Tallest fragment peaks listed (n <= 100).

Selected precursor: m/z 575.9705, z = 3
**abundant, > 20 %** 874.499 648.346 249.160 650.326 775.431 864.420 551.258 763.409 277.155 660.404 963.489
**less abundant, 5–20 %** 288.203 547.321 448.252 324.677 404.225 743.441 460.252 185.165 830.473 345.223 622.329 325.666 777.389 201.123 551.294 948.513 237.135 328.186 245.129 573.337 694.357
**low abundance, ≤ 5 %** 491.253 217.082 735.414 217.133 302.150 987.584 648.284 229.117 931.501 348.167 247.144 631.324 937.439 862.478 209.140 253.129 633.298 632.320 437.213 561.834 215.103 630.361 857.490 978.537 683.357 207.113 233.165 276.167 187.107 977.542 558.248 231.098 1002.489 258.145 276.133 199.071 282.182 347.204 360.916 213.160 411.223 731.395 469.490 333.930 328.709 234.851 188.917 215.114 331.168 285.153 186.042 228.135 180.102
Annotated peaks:
a2: 209.140
y2-NH3: 215.114
b2: 237.135
b5++: 276.133
y6++: 324.677
b6++: 325.666
b3-H2O: 348.167
y4: 404.225
b4: 437.213
b5: 551.258
y5: 551.294
a6: 622.329
y6-NH3: 631.324
b6-H2O: 632.320
b6-NH3: 633.298
y6: 648.346
b6: 650.326
a7: 735.414
b7: 763.409
y7: 777.389
b8: 862.478
y8: 864.420
b9-H2O: 931.501
y9: 963.489
Sequence: HVEANVLVSEPFTAGR (99%)
Modified residues: none
Chemical formula: C76H120N22O24
Monoisotopic mass: 1724.8846 Da
Share of listed intensity explained: 41%
Bond coverage: 10 of 15
Taxon: Chlorobaculum tepidum
Precursor neutral mass: 1724.890 Da
Likely co-fragmented peptide: YIVDLVTATR (2+), giving y2 276.167, b2 277.155, y3 347.204, y4 448.252, b4 491.253, y5 547.321, y6 660.404, y7 775.431, y8 874.499, y9 987.584

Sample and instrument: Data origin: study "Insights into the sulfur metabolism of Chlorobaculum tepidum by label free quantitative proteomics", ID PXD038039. Derived from Chlorobaculum tepidum TLS. Conditions of this sample: material: whole cell lysate; time: 40 hours post incubation. Enzymatic digestion was performed using trypsin. The data were collected using HCD fragmentation.